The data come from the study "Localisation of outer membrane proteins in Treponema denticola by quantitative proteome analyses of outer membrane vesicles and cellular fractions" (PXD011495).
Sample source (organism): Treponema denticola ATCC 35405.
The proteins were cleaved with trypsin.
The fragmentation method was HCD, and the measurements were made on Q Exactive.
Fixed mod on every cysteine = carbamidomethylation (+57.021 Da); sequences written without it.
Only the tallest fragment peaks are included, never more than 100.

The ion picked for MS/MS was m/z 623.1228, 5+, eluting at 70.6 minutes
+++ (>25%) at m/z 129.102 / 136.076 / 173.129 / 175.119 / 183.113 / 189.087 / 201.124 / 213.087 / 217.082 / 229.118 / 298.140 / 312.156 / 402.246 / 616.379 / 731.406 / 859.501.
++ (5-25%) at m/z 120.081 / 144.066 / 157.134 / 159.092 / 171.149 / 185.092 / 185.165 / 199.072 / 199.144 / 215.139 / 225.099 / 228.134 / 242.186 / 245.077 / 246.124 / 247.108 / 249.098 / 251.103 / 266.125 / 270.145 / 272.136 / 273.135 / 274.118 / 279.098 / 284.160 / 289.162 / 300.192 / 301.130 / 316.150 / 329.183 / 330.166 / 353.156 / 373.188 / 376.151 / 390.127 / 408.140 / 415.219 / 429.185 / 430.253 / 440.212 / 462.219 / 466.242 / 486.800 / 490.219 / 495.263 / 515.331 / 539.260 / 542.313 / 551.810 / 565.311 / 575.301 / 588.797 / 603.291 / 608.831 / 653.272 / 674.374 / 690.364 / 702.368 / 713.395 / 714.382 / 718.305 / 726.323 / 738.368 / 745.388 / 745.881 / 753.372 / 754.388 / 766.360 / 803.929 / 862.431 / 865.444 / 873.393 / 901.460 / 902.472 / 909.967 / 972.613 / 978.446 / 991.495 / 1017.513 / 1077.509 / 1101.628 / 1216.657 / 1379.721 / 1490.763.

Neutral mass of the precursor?
With 1.00728 as the proton mass, (m/z − 1.00728) × 5 = 3110.578 Da.

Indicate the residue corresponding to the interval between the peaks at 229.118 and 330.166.
Gap 101.048: threonine (T), residue mass 101.048.

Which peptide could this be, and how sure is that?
{"IDTVVLSHQHYPDVQYDELKDTLINR": "secure, 99%"}

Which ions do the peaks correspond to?
y1	175.119
y2	289.162
y3	402.246
y4	515.331
y5	616.379
y6	731.406
y7	859.501
y7++	430.253
y8++	486.800
y9	1101.628
y10	1216.657
y10++	608.831
y11	1379.721
y11++	690.364
y12++	754.388
y13++	803.929
y15++	909.967
y16++	991.495
b2	229.118
b3	330.166
b13++	753.372
y2-NH3	272.136
y6-H2O	713.395
y6-NH3	714.382
y9-H2O++	542.313
y12-NH3	1490.763
y12-H2O++	745.388
y12-NH3++	745.881
y15-NH3++	901.460
b3-H2O	312.156
a2	201.124
int(VV-CO)	171.149
int(PD-CO)	185.092
int(DT-CO)	189.087
int(DT-H2O)	199.072
int(VV)	199.144
int(PD)	213.087
int(TL)	215.139
int(DT)	217.082
int(SH)	225.099
int(VQ)	228.134
int(LK)	242.186
int(DE)	245.077
int(YD-CO)	251.103
int(HQ)	266.125
int(HY-CO)	273.135
int(YD)	279.098
int(DTV-H2O)	298.140
int(TVV)	300.192
int(HY)	301.130
int(DTV)	316.150
int(SHQ)	353.156
int(YPD)	376.151
int(YDE-H2O)	390.127
int(YDE)	408.140
int(DTVV)	415.219
int(QHY)	429.185
int(PDVQ)	440.212
int(LSHQ)	466.242
int(SHQH)	490.219
int(PDVQYD)	718.305
imm Y	136.076

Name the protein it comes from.
S-adenosylmethionine synthase (metK, Q73JR4), residues 187 to 212.